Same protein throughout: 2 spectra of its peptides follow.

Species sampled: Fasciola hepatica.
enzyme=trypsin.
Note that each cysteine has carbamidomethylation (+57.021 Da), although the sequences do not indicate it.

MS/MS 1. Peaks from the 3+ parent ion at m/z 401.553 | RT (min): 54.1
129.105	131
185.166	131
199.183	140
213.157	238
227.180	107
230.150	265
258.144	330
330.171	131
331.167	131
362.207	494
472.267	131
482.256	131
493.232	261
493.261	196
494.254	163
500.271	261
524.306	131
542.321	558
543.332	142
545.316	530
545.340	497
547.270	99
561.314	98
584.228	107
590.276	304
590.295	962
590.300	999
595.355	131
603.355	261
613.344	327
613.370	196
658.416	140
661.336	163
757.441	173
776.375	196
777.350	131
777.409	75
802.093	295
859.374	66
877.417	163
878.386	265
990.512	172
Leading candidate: VLITDAPMSQK
Reliability: 0.99
Runners-up: none in contention
Fragment annotation: 185.166 [a2]; 213.157 [b2]; 258.144 [y2-NH3]; 331.167 [y6++]; 362.207 [y3]; 524.306 [b5-H2O]; 542.321 [b5]; 590.295 [y5]; 595.355 [b6-H2O]; 613.344 [b6]; 661.336 [y6]; 776.375 [y7]; 877.417 [y8]; 990.512 [y9]

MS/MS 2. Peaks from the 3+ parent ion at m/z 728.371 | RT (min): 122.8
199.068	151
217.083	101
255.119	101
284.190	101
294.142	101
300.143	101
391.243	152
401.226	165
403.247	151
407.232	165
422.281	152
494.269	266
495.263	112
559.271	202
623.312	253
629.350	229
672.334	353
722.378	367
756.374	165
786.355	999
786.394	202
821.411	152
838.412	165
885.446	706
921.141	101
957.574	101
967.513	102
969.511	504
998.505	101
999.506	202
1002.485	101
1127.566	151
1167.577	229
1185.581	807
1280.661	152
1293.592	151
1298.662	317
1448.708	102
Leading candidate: LLGLDCPSLSELVYESIM(ox)K
Reliability: 0.99
Runners-up: none in contention
Fragment annotation: 217.083 [int. SE]; 294.142 [y2]; 407.232 [y3]; 494.269 [y4]; 623.312 [y5]; 672.334 [b6]; 722.378 [prec-H2O+++]; 756.374 [y13++]; 786.355 [y6]; 838.412 [b8-H2O]; 885.446 [y7]; 969.511 [b9]; 998.505 [y8]; 1127.566 [y9]; 1167.577 [b11-H2O]; 1185.581 [b11]; 1280.661 [b12-H2O]; 1298.662 [b12]

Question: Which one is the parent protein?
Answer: Actin alpha anomalous (D915_000902, A0A2H1CU73).

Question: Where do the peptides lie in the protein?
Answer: VLITDAPMSQK (105-115), LLGLDCPSLSELVYESIMK (268-286).

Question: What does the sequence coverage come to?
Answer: The peptides include 30 of the 377 residues of the protein (8%).